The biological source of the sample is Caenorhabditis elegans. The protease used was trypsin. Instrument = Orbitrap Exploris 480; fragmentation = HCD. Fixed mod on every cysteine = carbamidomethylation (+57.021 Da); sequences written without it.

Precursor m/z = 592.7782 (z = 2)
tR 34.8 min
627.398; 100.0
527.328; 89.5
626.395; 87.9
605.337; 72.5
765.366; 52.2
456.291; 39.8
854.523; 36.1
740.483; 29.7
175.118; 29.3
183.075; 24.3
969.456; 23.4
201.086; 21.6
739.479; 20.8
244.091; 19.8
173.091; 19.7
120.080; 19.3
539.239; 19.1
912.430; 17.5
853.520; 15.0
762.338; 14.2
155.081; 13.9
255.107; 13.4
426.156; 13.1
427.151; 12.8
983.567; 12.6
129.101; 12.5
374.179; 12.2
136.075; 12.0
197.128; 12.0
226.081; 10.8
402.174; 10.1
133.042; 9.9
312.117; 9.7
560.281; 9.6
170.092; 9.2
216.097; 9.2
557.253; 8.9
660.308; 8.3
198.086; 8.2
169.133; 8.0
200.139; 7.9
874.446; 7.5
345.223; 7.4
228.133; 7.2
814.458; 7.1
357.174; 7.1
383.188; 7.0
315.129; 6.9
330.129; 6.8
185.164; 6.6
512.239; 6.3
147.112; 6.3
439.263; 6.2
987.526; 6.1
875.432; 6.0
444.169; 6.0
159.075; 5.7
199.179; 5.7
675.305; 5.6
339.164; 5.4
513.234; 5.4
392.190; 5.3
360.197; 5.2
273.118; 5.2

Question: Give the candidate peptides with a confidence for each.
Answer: GGTGFCPYGLR, 0.99

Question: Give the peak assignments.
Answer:
120.08	immonium F
133.04	immonium C(cam)
136.08	immonium Y
175.12	y1+
198.09	b3-H2O+
216.10	b3+
255.11	b4-H2O+
273.12	b4+
345.22	y3+
383.19	y6++
402.17	b5-H2O+
605.34	y5+
765.37	y6+
912.43	y7+
969.46	y8+

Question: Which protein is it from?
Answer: Zinc finger protein mex-5 (mex-5, Q9XUB2), residues 326 to 336.

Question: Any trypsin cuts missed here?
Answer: Count: 0.